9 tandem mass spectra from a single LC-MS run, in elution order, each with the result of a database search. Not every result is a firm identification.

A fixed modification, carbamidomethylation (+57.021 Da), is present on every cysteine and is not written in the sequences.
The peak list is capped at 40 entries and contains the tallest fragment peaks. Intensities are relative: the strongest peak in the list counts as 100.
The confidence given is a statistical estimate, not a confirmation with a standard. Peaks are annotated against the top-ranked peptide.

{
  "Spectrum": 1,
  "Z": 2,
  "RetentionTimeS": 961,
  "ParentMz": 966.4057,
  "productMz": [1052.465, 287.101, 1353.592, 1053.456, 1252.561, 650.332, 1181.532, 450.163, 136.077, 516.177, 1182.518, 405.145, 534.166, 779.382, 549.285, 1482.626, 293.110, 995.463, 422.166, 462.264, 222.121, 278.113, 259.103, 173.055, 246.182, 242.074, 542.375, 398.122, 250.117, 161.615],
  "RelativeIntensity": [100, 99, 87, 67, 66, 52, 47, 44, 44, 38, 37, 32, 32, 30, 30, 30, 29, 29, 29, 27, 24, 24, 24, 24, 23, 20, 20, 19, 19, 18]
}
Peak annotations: 246.182 [y(2) +VK], 462.264 [y(4) +SE], 549.285 [y(5) +S], 650.332 [y(6) +T], 779.382 [y(7) +E], 995.463 [y(9) +SE], 1052.465 [y(10) +G], 1181.532 [y(11) +E], 1252.561 [y(12) +A], 1353.592 [y(13) +T], 1482.626 [y(14) +E], 173.055 [b(2) +N(deam)G], 287.101 [b(3) +N], 450.163 [b(4) +Y], 259.103 [a(3)], 422.166 [a(4)], 250.117 [int. NY-CO], 278.113 [int. NY], 136.077 [immonium Y]
Proposed sequence: N(deam)GNYETAEGSEETSSEVK
Match confidence: 0.95
Mods: deamidation on N1
Elemental formula: C77H118N20O38
Matched intensity: 71%
Order not fixed by the main ion series: N1-G2, S10-E11, S15-E16, V17-K18

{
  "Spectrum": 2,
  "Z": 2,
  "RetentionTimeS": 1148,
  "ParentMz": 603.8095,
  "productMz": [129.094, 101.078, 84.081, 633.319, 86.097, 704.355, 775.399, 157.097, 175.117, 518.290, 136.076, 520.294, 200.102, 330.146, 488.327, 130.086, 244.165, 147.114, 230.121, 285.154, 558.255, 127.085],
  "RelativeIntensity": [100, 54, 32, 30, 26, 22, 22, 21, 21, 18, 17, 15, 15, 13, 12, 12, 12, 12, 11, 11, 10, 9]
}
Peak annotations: 147.114 [y(1) +K], 518.290 [y(5)], 633.319 [y(6) +N(deam)], 704.355 [y(7) +A], 775.399 [y(8) +A], 157.097 [b(2) +GV], 285.154 [b(3) +Q], 130.086 [y(1)-NH3], 84.081 [immonium K-NH3]
Proposed sequence: GVQFAAN(deam)GSQVK
Match confidence: 0.98
Mods: deamidation on N7
Elemental formula: C52H83N15O18
Matched intensity: 36%
Order not fixed by the main ion series: G1-V2, G8-V11

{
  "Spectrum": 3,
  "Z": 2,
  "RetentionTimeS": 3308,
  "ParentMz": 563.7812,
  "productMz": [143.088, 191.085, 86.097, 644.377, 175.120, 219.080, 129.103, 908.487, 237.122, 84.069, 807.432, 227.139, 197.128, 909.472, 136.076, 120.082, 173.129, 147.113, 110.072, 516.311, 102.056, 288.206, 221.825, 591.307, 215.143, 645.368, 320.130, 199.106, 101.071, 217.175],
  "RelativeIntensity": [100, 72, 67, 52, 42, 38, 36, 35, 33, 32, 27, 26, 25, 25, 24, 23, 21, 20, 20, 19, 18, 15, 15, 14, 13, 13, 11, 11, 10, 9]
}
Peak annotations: 175.120 [y(1) +R], 288.206 [y(2) +L], 516.311 [y(4) +EV], 644.377 [y(5) +Q], 807.432 [y(6) +Y], 908.487 [y(7) +T], 219.080 [b(2) +AM(ox)], 320.130 [b(3) +T], 191.085 [a(2)], 86.097 [immonium L/I], 101.071 [immonium Q], 102.056 [immonium E], 136.076 [immonium Y]
Proposed sequence: AM(ox)TYQEVLR
Match confidence: 0.85
Lower-ranked matches: SMTYQEVLR (confidence 0.05)
Mods: oxidation on M2
Elemental formula: C48H79N13O16S
Matched intensity: 50%
Order not fixed by the main ion series: A1-M2, E6-V7

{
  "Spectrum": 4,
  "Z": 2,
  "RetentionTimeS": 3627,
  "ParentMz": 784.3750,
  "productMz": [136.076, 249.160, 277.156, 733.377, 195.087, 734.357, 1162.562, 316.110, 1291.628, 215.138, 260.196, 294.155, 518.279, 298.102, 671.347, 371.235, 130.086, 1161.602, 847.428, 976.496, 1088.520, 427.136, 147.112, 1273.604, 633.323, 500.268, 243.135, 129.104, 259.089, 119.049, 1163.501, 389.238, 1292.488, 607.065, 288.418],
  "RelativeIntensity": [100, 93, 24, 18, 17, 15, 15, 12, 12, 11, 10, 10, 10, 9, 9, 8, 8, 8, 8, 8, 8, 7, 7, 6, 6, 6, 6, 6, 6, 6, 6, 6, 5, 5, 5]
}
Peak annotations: 147.112 [y(1) +K], 260.196 [y(2) +L], 389.238 [y(3) +E], 518.279 [y(4) +E], 734.357 [y(6) +TN(deam)], 847.428 [y(7) +I], 976.496 [y(8) +E], 1162.562 [y(10) +GE], 277.156 [b(2) +YL], 130.086 [y(1)-NH3], 371.235 [y(3)-H2O], 500.268 [y(4)-H2O], 1088.520 [y(9)-NH3], 1273.604 [y(11)-H2O], 249.160 [a(2)], 215.138 [int. IT], 243.135 [int. LE], 259.089 [int. EE], 136.076 [immonium Y]
Proposed sequence: YLEGEEITN(deam)EELK
Match confidence: 0.98
Mods: deamidation on N9
Elemental formula: C68H106N14O28
Matched intensity: 72%
Order not fixed by the main ion series: Y1-L2, G4-E5, T8-N9

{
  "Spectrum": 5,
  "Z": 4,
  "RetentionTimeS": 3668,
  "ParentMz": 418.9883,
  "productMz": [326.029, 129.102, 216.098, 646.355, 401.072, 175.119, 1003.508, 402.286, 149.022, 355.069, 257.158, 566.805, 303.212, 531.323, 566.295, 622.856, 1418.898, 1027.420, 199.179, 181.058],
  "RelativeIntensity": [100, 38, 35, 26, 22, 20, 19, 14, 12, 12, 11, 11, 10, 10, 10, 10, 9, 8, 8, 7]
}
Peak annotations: 175.119 [y(1) +R], 303.212 [y(2) +K], 402.286 [y(3) +V], 531.323 [y(4) +E], 646.355 [y(5) +D], 1003.508 [y(8) +DEL], 566.295 [y(9)++ +K], 622.856 [y(10)++ +I], 257.158 [y(4)-H2O++]
Proposed sequence: VSQIIKDELDEVKR via the M+1 peak
Match confidence: 0.99
Mods: none
Elemental formula: C72H126N20O25
Matched intensity: 33%
Order not fixed by the main ion series: V1-I4, D7-L9

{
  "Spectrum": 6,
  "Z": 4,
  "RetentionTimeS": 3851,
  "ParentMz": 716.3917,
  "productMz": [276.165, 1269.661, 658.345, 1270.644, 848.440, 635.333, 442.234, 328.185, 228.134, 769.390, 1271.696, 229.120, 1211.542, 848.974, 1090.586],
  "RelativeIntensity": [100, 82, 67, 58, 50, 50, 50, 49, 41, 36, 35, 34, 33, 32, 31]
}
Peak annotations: 276.165 [y(2) +TR], 658.345 [y(6)], 1269.661 [y(11)], 635.333 [y(11)++], 442.234 [b(4)], 769.390 [b(7) +AQQ], 228.134 [int. QV], 328.185 [int. VVE]
Proposed sequence: LAEQAQQVQAVVEVVPEKKEPAVDTR via the M+1 peak
Match confidence: 0.60

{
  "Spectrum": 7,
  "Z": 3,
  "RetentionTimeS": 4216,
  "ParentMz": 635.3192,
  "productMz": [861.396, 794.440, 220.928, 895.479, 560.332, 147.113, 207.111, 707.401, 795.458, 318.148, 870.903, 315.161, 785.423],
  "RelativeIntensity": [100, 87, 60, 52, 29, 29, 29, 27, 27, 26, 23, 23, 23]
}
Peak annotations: 147.113 [y(1) +K], 560.332 [y(5)], 707.401 [y(6) +F], 794.440 [y(7) +S], 895.479 [y(8) +T], 861.396 [b(8)]
Proposed sequence: KGTEETTNFTSFSNLVK via the M+1 peak
Match confidence: 0.90
Mods: none
Elemental formula: C83H131N21O30
Matched intensity: 61%
Order not fixed by the main ion series: K1-N8, S13-V16

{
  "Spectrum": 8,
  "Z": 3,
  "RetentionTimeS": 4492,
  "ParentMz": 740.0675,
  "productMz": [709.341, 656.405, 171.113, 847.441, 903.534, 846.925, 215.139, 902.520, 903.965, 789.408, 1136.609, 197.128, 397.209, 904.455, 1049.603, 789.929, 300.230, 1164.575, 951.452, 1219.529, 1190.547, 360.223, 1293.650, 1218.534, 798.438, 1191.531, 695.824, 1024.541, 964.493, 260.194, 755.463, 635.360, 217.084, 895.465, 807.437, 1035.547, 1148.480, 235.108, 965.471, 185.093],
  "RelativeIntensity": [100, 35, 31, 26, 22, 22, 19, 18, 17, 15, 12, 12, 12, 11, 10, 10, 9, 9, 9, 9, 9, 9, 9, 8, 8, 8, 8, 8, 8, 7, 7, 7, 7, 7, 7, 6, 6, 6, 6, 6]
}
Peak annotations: 360.223 [y(4)], 635.360 [y(7) +AGF], 789.929 [y(15)++], 846.925 [y(16)++ +N], 1024.541 [y(19)++ +EIL], 171.113 [b(2) +AV], 847.441 [b(16)-H2O++]
Proposed sequence: AVEILNN(deam)AERPVIYAGFGGVK
Match confidence: 0.45
Lower-ranked matches: AVEILN(deam)NAERPVIYAGFGGVK (confidence 0.15)

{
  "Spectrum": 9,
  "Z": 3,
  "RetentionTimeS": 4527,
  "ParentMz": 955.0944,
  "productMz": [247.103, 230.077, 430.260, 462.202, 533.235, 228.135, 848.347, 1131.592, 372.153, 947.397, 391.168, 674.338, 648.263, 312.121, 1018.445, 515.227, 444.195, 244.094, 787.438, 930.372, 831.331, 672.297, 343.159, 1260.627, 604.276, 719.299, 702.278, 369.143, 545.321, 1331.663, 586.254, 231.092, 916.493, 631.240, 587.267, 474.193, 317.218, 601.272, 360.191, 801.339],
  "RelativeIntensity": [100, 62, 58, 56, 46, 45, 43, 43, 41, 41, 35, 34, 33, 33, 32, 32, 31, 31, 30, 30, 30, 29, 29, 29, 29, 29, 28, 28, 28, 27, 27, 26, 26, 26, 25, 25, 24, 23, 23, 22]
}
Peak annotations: 317.218 [y(3) +GLK], 545.321 [y(5) +DL], 916.493 [y(8) +ELE], 1131.592 [y(10) +SQ], 1260.627 [y(11) +E], 1331.663 [y(12) +A], 801.339 [b(8)], 930.372 [b(9) +E], 312.121 [b(3)-H2O], 369.143 [b(4)-H2O], 244.094 [int. GAD], 372.153 [int. QDQ]
Proposed sequence: EEAGADDLETEQDQAESQELEDLGLK via the M+1 peak
Match confidence: 0.90
Mods: none
Elemental formula: C116H184N30O54
Matched intensity: 26%
Order not fixed by the main ion series: E1-L8, T10-Q14, S17-Q18, E19-E21, D22-L23, G24-K26

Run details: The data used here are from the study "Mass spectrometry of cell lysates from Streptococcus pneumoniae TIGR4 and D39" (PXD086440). Species in the dataset: Streptococcus pneumoniae TIGR4 and Streptococcus pneumoniae D39. Experimental condition: strain: TIGR4; genotype: wild type; material: cell lysate; extract: size-exclusion fractions 4-5, >10 kDa, SDS-PAGE band. Enzymatic digestion was performed using trypsin. Instrument for these spectra: Q Exactive HF.